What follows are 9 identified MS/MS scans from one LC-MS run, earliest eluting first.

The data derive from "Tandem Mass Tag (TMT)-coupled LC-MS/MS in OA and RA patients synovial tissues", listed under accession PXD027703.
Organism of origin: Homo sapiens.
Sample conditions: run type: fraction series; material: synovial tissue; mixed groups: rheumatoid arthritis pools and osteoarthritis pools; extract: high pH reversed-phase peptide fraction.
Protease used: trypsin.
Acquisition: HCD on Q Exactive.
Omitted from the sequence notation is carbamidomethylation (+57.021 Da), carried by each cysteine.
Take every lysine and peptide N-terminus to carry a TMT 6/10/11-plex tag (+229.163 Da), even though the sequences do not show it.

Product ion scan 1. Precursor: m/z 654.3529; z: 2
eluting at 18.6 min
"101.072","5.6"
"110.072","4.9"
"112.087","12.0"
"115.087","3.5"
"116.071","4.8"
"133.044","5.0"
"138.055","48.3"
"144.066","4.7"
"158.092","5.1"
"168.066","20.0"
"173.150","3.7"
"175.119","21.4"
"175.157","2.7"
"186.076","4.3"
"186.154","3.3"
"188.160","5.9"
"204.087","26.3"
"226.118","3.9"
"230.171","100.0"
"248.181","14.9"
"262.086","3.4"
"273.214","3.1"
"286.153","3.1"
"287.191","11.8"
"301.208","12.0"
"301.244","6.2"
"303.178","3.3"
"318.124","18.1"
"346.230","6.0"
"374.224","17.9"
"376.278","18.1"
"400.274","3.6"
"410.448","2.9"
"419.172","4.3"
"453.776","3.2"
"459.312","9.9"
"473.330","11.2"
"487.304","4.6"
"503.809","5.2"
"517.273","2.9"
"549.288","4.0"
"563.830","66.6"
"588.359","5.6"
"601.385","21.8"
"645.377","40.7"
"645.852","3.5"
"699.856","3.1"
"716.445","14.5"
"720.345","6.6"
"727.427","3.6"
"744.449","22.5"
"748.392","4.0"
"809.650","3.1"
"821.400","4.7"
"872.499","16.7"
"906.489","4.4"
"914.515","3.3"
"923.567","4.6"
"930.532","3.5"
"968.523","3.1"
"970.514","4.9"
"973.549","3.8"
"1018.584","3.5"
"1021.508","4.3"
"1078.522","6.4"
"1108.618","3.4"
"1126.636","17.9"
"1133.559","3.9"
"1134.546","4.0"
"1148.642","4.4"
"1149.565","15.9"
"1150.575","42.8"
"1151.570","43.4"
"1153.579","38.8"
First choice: GSLTGVQTCR
Confidence: almost certain
Share of listed intensity explained: 38%
Source protein: Endosialin (CD248, Q9HCU0)
Fragment matches:
m/z 101.072: immonium Q
m/z 112.087: immonium R-NH3
m/z 133.044: immonium C(cam)
m/z 158.092: y1-NH3
m/z 175.119: y1
m/z 230.171: intact tag
m/z 287.191: b1
m/z 318.124: y2-NH3
m/z 346.230: a2
m/z 374.224: b2
m/z 419.172: y3-NH3
m/z 459.312: a3
m/z 487.304: b3
m/z 588.359: b4
m/z 645.377: b5
m/z 716.445: a6
m/z 720.345: y6
m/z 744.449: b6
m/z 821.400: y7
m/z 872.499: b7
m/z 973.549: b8
m/z 1021.508: y9

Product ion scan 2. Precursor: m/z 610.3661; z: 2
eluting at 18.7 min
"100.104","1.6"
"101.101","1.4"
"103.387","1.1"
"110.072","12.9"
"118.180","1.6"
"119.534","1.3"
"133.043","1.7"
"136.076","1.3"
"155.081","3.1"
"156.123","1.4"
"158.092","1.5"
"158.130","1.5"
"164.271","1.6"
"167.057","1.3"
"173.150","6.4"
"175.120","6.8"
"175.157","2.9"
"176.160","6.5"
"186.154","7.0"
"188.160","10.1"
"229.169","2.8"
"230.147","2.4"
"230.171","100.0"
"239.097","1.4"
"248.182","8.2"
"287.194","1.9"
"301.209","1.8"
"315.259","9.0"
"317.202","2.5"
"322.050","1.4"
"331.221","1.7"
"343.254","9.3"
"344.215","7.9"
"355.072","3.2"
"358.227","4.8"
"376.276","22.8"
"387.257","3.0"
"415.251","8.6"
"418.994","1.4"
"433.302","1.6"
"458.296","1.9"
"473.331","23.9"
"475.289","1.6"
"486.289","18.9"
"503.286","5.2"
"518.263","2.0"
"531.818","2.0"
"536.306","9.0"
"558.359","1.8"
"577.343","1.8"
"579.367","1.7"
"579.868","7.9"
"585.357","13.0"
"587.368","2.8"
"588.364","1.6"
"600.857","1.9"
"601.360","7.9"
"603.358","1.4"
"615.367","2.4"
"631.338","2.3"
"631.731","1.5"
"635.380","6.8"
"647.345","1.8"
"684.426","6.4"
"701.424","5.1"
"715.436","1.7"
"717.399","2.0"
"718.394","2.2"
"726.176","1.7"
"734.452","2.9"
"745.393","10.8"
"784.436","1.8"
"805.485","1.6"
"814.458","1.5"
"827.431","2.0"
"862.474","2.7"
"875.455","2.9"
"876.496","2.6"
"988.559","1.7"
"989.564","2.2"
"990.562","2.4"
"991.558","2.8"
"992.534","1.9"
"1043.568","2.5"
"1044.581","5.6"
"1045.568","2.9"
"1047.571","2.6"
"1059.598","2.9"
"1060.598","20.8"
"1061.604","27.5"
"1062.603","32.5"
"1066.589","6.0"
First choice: NAAVVCK
Confidence: almost certain
Share of listed intensity explained: 39%
Source protein: Scavenger receptor cysteine-rich type 1 protein M160 (CD163L1, Q9NR16)
Fragment matches:
m/z 133.043: immonium C(cam)
m/z 230.171: intact tag
m/z 344.215: b1
m/z 376.276: y1
m/z 387.257: a2
m/z 415.251: b2
m/z 458.296: a3
m/z 486.289: b3
m/z 536.306: y2
m/z 585.357: b4
m/z 601.360: precursor-H2O++
m/z 635.380: y3
m/z 684.426: b5
m/z 734.452: y4
m/z 805.485: y5
m/z 827.431: b6-NH3

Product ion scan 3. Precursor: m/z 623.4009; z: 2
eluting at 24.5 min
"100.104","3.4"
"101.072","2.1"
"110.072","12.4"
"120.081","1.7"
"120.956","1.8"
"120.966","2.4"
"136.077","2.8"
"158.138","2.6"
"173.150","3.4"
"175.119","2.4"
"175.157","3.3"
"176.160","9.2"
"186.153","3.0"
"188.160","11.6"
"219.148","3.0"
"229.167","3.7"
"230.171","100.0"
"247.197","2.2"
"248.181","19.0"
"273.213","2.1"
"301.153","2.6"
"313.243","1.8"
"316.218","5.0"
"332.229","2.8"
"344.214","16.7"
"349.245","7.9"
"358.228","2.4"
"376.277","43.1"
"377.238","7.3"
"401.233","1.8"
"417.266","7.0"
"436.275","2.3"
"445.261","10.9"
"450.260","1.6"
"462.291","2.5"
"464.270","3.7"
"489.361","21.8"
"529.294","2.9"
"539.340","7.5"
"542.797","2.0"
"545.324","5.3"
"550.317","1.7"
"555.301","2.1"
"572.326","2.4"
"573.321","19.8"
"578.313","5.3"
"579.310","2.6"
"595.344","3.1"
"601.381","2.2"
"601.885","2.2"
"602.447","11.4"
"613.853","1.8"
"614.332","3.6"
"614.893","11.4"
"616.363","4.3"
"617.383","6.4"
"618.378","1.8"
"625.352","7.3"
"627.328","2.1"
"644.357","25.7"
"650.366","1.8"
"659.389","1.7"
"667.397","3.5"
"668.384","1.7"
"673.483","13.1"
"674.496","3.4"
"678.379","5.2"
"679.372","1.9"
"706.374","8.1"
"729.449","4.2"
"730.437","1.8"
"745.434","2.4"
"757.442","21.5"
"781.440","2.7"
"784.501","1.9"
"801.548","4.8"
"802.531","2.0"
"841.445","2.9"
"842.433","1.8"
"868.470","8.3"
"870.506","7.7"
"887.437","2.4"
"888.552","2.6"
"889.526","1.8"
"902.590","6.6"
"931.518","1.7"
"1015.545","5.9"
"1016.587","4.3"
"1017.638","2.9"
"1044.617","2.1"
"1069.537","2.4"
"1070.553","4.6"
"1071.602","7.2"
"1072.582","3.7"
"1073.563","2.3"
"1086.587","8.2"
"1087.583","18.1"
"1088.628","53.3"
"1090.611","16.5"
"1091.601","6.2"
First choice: NTQAILK
Confidence: almost certain
Share of listed intensity explained: 47%
Source protein: Myosin-1 (MYH1, P12882)
Fragment matches:
m/z 101.072: immonium Q
m/z 230.171: intact tag
m/z 301.153: internal TQA
m/z 316.218: a1
m/z 344.214: b1
m/z 376.277: y1
m/z 417.266: a2
m/z 445.261: b2
m/z 489.361: y2
m/z 545.324: a3
m/z 573.321: b3
m/z 602.447: y3
m/z 614.893: precursor-NH3++
m/z 616.363: a4
m/z 627.328: b4-NH3
m/z 644.357: b4
m/z 673.483: y4
m/z 729.449: a5
m/z 757.442: b5
m/z 801.548: y5
m/z 902.590: y6

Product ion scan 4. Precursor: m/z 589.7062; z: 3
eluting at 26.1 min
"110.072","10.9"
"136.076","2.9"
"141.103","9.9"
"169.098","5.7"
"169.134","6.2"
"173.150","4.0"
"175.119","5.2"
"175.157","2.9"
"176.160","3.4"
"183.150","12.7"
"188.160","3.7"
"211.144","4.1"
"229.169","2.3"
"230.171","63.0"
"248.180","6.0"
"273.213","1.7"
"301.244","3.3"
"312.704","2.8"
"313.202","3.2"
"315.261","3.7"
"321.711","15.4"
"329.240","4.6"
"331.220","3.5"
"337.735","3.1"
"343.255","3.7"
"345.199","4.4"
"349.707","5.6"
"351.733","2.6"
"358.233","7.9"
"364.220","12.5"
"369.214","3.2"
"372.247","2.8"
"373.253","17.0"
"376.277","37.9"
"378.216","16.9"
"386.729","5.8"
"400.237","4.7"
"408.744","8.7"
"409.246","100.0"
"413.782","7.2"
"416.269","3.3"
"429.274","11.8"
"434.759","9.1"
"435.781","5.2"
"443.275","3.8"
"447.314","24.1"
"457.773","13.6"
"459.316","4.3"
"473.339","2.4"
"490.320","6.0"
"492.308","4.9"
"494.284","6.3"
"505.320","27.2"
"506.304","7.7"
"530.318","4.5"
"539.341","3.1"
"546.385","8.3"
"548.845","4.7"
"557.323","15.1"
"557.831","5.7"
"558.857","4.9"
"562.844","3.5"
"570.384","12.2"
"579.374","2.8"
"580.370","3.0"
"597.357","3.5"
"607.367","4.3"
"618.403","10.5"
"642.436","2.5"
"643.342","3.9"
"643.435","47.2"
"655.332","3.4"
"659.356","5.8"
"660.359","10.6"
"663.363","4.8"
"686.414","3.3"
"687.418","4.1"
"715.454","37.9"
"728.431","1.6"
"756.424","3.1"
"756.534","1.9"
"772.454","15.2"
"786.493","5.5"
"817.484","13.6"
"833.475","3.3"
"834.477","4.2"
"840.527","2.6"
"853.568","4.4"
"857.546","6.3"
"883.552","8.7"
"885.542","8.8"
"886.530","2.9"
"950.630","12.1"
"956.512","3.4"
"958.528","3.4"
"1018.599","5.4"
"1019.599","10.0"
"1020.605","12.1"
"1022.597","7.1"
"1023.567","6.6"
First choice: DKDPPIPVAK
Confidence: almost certain
Share of listed intensity explained: 39%
Source protein: Protein disulfide-isomerase A4 (PDIA4, P13667)
Fragment matches:
m/z 230.171: intact tag
m/z 345.199: b1
m/z 351.733: b2++
m/z 376.277: y1
m/z 400.237: b3-H2O++
m/z 409.246: b3++
m/z 447.314: y2
m/z 457.773: b4++
m/z 506.304: b5++
m/z 546.385: y3
m/z 562.844: b6++
m/z 643.435: y4
m/z 687.418: b9-H2O++
m/z 817.484: b3
m/z 853.568: y6
m/z 950.630: y7

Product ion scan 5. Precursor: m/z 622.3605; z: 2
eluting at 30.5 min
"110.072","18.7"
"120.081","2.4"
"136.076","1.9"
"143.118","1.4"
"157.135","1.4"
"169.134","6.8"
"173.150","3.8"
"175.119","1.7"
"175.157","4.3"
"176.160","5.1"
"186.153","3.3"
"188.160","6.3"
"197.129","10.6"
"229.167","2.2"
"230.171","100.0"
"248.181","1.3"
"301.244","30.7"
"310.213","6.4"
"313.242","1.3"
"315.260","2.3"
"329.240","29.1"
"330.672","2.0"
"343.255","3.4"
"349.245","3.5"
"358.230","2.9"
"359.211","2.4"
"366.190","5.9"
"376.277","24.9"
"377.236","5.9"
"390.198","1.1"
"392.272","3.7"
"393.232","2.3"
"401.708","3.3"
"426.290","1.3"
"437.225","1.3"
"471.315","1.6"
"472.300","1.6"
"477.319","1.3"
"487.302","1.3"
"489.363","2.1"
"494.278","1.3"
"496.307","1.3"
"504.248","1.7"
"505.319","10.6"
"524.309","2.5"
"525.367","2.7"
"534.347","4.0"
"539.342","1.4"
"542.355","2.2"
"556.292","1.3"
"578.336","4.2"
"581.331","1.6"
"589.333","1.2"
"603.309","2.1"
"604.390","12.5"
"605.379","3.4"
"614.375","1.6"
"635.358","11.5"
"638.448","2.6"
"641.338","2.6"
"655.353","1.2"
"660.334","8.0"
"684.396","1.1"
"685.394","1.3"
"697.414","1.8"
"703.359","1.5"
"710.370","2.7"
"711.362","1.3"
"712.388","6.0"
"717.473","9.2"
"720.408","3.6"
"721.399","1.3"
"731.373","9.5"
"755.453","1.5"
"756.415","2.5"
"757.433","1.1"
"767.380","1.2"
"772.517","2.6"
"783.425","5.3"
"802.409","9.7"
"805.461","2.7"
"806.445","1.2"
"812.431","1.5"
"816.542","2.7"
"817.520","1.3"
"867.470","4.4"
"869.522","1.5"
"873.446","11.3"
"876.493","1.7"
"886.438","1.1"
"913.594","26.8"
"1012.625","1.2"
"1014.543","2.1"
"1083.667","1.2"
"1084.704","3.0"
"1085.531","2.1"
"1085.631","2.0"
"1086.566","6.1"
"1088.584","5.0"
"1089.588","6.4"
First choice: FFGEGTK
Confidence: highly likely
Share of listed intensity explained: 29%
Source protein: Apolipoprotein B-100 (APOB, P04114)
Fragment matches:
m/z 120.081: immonium F
m/z 230.171: intact tag
m/z 349.245: a1
m/z 376.277: y1
m/z 377.236: b1
m/z 477.319: y2
m/z 496.307: a2
m/z 524.309: b2
m/z 534.347: y3
m/z 581.331: b3
m/z 710.370: b4
m/z 720.408: y5
m/z 767.380: b5
m/z 867.470: y6
Probably co-isolated: VPVIVEK [z=2] - b2 426.290, y2 505.319, y3 604.390, y4 717.473, y5 816.542, y6 913.594

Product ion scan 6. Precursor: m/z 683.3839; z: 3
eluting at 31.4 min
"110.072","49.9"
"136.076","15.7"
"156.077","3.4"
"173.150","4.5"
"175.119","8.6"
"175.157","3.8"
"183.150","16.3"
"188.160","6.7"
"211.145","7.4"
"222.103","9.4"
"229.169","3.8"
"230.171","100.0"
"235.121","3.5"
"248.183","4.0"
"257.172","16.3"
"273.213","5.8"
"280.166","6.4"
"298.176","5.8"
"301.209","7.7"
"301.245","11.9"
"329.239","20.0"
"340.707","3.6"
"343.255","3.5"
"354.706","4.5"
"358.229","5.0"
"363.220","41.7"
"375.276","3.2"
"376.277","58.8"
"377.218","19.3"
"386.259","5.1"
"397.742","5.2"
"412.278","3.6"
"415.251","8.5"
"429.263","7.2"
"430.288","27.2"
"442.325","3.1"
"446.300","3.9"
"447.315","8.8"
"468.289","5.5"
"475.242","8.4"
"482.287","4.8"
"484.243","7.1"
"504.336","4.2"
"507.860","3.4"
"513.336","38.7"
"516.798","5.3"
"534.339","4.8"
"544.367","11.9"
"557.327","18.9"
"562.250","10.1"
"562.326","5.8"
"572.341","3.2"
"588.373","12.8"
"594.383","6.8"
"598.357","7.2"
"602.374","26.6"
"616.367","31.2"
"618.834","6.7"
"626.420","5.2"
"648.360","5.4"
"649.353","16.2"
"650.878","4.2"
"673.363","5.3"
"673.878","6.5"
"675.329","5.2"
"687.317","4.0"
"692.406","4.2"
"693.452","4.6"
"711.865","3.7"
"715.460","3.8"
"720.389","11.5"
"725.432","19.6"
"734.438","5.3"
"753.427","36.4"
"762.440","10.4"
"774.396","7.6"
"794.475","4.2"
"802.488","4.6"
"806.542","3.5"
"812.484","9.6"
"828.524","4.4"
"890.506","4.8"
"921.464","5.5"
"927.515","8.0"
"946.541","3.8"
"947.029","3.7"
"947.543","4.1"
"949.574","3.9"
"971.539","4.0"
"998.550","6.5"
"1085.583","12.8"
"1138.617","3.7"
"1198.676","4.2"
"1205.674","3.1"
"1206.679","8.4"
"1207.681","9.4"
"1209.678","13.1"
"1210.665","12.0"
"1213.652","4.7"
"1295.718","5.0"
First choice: VTWHPLSADEGLHK
Confidence: almost certain
Share of listed intensity explained: 53%
Source protein: Collagen alpha-1(XIV) chain (COL14A1, Q05707)
Fragment matches:
m/z 110.072: immonium H
m/z 230.171: intact tag
m/z 257.172: y2++
m/z 280.166: internal PLS-H2O
m/z 298.176: internal PLS
m/z 301.245: a1
m/z 329.239: b1
m/z 376.277: y1
m/z 377.218: b4++
m/z 397.742: y5-H2O++
m/z 412.278: b2-H2O
m/z 430.288: b2
m/z 482.287: b6++
m/z 484.243: internal PLSAD
m/z 513.336: y2
m/z 516.798: b7-H2O++
m/z 588.373: a3
m/z 598.357: b3-H2O
m/z 616.367: b3
m/z 618.834: b9++
m/z 626.420: y3
m/z 648.360: y10++
m/z 711.865: b11++
m/z 725.432: a4
m/z 753.427: b4
m/z 794.475: y5-H2O
m/z 812.484: y5
m/z 927.515: y6
m/z 998.550: y7
m/z 1085.583: y8
m/z 1198.676: y9
m/z 1295.718: y10
Probably co-isolated: ANFSLPEK [z=2] - b2 415.251, y3 602.374, b4 649.353, y4 715.460, b5 762.440, y5 802.488

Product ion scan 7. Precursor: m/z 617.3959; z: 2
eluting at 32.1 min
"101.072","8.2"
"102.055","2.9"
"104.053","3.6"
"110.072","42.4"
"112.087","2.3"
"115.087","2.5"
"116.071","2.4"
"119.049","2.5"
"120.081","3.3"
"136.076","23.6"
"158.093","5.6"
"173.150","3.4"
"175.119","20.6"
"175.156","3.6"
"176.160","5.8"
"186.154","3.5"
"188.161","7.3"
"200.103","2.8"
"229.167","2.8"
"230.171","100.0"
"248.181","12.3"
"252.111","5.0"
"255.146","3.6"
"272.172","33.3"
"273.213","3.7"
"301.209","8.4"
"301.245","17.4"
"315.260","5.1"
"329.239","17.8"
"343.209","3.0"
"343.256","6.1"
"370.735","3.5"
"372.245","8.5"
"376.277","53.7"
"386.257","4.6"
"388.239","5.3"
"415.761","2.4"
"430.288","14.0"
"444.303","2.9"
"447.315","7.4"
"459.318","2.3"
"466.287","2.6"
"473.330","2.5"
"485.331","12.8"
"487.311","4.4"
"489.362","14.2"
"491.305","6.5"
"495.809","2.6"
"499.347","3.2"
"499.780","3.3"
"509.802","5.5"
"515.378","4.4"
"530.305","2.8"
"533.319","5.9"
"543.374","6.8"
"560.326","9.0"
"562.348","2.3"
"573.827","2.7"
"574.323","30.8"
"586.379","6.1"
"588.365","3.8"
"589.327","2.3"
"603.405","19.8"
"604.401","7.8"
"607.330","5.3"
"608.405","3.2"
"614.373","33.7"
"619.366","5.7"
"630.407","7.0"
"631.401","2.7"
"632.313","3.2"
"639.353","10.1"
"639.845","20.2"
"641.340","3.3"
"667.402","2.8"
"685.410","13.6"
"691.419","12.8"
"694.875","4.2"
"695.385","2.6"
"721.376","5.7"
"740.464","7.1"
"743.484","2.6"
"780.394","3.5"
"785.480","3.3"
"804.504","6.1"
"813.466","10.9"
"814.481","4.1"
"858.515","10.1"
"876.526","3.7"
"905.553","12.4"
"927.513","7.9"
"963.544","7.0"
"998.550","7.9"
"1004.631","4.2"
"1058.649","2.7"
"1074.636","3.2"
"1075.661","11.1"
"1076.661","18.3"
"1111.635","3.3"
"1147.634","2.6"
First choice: VTLTVDK
Confidence: highly likely
Share of listed intensity explained: 29%
Fragment matches:
m/z 230.171: intact tag
m/z 301.245: a1
m/z 329.239: b1
m/z 376.277: y1
m/z 430.288: b2
m/z 491.305: y2
m/z 515.378: a3
m/z 543.374: b3
m/z 691.419: y4
m/z 743.484: b5
m/z 804.504: y5
m/z 858.515: b6
m/z 905.553: y6
Probably co-isolated: AALEAQNALHNIK [z=3] - b2 372.245, b3 485.331, y2 489.362, y3 603.405, b4 614.373, b5 685.410, y4 740.464, b6 813.466, b7 927.513, b8 998.550, b9 1111.635

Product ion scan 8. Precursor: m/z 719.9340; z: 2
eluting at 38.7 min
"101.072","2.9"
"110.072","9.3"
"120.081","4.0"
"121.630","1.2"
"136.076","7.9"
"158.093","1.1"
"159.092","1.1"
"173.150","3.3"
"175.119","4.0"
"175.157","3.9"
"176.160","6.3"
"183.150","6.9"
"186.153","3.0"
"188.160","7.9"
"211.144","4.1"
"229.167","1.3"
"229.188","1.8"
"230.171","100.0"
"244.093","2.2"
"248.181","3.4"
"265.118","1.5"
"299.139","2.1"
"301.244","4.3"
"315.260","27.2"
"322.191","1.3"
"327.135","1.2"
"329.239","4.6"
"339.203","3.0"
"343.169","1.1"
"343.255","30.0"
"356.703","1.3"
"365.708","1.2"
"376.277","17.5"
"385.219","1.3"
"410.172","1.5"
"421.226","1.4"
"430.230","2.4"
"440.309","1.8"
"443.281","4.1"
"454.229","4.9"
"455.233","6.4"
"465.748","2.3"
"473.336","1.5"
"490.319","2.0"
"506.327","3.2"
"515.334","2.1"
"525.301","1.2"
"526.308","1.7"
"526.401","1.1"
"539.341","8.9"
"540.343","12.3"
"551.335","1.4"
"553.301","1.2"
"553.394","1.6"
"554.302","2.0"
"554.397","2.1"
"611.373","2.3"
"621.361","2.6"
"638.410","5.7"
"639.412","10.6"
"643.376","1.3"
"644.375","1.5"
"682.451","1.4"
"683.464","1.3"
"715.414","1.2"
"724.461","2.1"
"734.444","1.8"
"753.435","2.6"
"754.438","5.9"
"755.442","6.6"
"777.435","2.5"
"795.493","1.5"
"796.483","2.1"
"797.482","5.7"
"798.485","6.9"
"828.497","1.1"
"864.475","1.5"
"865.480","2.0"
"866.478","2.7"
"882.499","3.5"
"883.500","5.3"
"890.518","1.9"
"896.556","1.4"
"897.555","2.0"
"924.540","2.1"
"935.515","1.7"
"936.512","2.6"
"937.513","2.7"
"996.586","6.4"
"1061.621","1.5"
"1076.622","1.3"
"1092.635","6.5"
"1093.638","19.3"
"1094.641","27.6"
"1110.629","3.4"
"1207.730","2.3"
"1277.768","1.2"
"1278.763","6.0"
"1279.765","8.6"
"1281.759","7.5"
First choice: VNPALAELNLR
Confidence: highly likely
Share of listed intensity explained: 30%
Source protein: Ribonuclease inhibitor (RNH1, P13489)
Fragment matches:
m/z 158.093: y1-NH3
m/z 175.119: y1
m/z 230.171: intact tag
m/z 301.244: a1
m/z 329.239: b1
m/z 385.219: y3-NH3
m/z 443.281: b2
m/z 515.334: y4
m/z 540.343: b3
m/z 611.373: b4
m/z 644.375: y5
m/z 715.414: y6
m/z 724.461: b5
m/z 795.493: b6
m/z 828.497: y7
m/z 882.499: y8-NH3
m/z 924.540: b7
m/z 996.586: y9
m/z 1110.629: y10

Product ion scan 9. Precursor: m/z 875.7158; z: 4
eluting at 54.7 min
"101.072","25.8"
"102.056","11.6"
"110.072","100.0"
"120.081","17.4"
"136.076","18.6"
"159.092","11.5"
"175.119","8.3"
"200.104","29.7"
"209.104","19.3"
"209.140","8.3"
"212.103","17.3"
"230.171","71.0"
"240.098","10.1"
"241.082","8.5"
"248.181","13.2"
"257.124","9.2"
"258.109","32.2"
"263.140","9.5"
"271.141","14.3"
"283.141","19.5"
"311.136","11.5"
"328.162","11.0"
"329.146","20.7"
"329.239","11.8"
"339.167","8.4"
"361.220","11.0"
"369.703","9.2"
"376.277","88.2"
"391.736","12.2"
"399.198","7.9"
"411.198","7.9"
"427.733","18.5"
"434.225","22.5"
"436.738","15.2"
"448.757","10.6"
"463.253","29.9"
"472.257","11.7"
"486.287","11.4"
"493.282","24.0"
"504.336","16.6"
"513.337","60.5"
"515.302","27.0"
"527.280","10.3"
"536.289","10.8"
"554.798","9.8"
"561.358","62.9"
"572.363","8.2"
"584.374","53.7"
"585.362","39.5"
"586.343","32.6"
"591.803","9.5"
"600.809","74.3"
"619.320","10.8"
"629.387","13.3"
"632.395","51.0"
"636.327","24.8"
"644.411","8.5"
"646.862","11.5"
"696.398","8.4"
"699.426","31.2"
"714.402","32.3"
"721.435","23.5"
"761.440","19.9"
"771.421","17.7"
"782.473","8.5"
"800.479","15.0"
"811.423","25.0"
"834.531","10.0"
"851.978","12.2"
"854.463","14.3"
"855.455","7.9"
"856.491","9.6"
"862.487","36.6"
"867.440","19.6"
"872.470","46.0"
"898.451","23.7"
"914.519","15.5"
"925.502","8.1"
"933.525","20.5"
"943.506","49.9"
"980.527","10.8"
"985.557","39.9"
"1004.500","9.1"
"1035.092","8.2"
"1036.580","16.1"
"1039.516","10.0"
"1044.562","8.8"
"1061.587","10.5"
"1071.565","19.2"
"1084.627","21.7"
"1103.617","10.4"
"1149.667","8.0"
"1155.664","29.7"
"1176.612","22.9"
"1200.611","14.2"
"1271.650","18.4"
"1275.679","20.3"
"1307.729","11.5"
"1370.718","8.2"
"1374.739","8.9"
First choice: QQVEGTAQEAVSAAGAAAQQVVDQATEAGQK
Confidence: highly likely
Share of listed intensity explained: 43%
Source protein: Adipogenesis regulatory factor (ADIRF, Q15847)
Fragment matches:
m/z 101.072: immonium Q
m/z 102.056: immonium E
m/z 200.104: internal AAG
m/z 230.171: intact tag
m/z 240.098: internal EAG-H2O
m/z 257.124: internal AGQ
m/z 258.109: internal EAG
m/z 271.141: internal AAQ
m/z 311.136: internal AQE-H2O
m/z 328.162: internal AQQ
m/z 329.146: internal AQE
m/z 376.277: y1
m/z 399.198: internal AAQQ
m/z 486.287: b2
m/z 504.336: y2
m/z 561.358: y3
m/z 585.362: b3
m/z 632.395: y4
m/z 714.402: b4
m/z 761.440: y5
m/z 771.421: b5
m/z 854.463: b6-H2O
m/z 862.487: y6
m/z 872.470: b6
m/z 925.502: b7-H2O
m/z 933.525: y7
m/z 943.506: b7
m/z 1044.562: y8-NH3
m/z 1061.587: y8
m/z 1071.565: b8
m/z 1176.612: y9
m/z 1200.611: b9
m/z 1271.650: b10
m/z 1275.679: y10
m/z 1370.718: b11
m/z 1374.739: y11